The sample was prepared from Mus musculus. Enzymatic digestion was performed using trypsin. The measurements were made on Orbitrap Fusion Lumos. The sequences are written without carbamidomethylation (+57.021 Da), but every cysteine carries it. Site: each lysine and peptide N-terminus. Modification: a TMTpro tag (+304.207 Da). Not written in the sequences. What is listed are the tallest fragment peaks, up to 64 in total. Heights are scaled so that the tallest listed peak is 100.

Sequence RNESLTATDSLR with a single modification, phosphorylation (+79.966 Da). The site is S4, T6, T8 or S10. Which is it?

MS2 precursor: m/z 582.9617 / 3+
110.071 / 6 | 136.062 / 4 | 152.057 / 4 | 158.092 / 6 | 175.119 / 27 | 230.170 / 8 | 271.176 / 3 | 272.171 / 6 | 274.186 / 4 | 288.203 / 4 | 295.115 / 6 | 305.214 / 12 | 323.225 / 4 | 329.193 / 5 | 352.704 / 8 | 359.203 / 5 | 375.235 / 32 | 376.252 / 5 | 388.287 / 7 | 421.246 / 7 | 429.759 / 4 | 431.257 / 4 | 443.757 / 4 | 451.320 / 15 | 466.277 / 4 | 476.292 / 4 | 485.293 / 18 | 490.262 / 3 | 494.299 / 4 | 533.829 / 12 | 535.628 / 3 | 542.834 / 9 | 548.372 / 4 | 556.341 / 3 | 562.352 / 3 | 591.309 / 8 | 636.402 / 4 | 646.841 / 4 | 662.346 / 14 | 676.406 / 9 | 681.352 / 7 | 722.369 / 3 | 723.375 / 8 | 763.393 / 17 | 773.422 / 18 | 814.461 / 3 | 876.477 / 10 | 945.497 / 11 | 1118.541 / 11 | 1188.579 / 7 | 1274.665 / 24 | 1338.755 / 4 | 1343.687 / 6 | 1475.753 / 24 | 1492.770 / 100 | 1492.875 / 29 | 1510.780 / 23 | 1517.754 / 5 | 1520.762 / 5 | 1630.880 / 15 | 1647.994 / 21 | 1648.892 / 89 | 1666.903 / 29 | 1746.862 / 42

y7 at 763.393 and y8 at 876.477 will fit S4 but will not fit T6. For y6 at 662.346, y7 at 763.393 and y8 at 876.477, S4 gives a match and placement on T8 gives none. It is S4, and not S10, that fits y3 at 375.235, y6 at 662.346 and y7 at 763.393. Site: S4. Peptide: RNES[+79.9663]LTATDSLR.

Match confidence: 0.99
Ions assigned: y1-NH3 158.09; y1 175.12; y2-NH3 271.18; y2 288.20; cleaved tag 305.21; b3^2 352.70; y3 375.24; b5-H3PO4^2 443.76; y4 490.26; y5 591.31; y6 662.35; a3 676.41; b10-H3PO4^2 681.35; y7 763.39; b4-H3PO4 773.42; y8 876.48; y9-H3PO4 945.50; y11-H3PO4 1188.58; b9-H3PO4 1274.67; precursor 1746.86